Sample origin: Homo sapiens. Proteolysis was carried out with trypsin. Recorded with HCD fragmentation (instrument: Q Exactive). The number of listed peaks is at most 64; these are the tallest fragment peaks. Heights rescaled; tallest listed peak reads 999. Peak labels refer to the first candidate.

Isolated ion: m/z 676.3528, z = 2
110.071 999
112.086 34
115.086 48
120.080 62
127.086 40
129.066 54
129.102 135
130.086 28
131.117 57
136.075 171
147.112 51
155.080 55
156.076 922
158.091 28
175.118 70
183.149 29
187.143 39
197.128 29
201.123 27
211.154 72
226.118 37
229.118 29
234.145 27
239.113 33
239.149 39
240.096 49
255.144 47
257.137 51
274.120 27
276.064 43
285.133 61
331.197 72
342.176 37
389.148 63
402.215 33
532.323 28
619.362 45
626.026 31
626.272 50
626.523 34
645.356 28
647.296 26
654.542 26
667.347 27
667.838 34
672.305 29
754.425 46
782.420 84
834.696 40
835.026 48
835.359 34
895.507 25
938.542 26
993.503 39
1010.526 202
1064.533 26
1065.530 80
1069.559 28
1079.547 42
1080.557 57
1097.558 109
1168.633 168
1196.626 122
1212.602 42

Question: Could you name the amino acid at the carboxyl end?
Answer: H, histidine.

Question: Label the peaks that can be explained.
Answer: {"y1": 156.076, "y2": 255.144, "y3": 342.176, "b4": 532.323, "b6": 782.420, "b7": 895.507, "b8": 1010.526, "b9": 1097.558, "b10": 1196.626, "b2-NH3": 239.149, "b3-NH3": 402.215, "b8-NH3": 993.503, "b9-H2O": 1079.547, "a6": 754.425, "a9": 1069.559, "a10": 1168.633, "p-H2O^2+": 667.347, "p-NH3^2+": 667.838, "internal-IS": 201.123, "internal-LD": 229.118, "imm H": 110.071, "imm R-NH3": 112.086, "imm Y": 136.075, "b9-H2O isotope": 1080.557}

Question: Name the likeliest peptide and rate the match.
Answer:
1. RVYISYLDSVH - 99%

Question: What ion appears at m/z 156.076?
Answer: Ion: y1. m/z: 156.076. Corresponds to the last residue (H), charge 1+.